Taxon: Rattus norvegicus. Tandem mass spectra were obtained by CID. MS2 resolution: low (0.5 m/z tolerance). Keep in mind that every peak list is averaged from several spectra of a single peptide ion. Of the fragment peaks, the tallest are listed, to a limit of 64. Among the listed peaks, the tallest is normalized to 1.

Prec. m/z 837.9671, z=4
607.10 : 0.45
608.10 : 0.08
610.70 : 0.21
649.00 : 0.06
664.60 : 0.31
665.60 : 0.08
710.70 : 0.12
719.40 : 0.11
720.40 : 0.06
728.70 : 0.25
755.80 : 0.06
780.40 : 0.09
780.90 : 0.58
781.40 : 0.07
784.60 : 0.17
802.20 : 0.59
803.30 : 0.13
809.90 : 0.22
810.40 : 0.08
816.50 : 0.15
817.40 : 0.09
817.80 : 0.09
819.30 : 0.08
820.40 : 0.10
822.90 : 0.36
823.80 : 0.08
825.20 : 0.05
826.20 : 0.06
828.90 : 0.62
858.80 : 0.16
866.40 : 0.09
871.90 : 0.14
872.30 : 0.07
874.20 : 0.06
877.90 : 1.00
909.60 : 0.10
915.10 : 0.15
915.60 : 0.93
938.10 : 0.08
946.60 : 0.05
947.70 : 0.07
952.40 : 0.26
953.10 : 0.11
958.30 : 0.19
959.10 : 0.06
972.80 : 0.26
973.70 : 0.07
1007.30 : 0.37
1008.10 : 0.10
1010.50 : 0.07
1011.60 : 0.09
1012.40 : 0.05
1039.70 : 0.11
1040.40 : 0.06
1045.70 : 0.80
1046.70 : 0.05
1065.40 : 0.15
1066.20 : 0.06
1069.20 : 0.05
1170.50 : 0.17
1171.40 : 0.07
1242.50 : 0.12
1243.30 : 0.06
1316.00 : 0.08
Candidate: SKDFQLFGSPLGKDLLFKDSAFGLLRVPPR, probability 99%
Modified residues: none | Chemical formula: C157H246N40O41 | Calculated monoisotopic mass: 3347.8394 Da | Backbone bonds with an ion: 13 of 29 | From protein: Serotransferrin (Tf, P12346) | Residues: 298-327
Fragment annotation: y11++ at 607.10, y16+++ or b11++ at 610.70, y12++ at 664.60, y19+++ at 710.70, b6 at 719.40, b6 13C at 720.40, y13++ at 728.70, y21+++ at 780.90, y14++ at 802.20, b15++ at 817.80, y23+++ at 828.90, y15++ at 858.80, b7 at 866.40, b16++ at 874.20, y24+++ at 877.90, y16++ at 915.10, b17++ at 947.70, y17++ at 972.80, y27+++ at 1007.30, b9 at 1010.50, b18++ at 1011.60, y28+++ at 1045.70, y19++ at 1065.40, b19++ at 1069.20, y21++ at 1170.50, y23++ at 1242.50, y24++ at 1316.00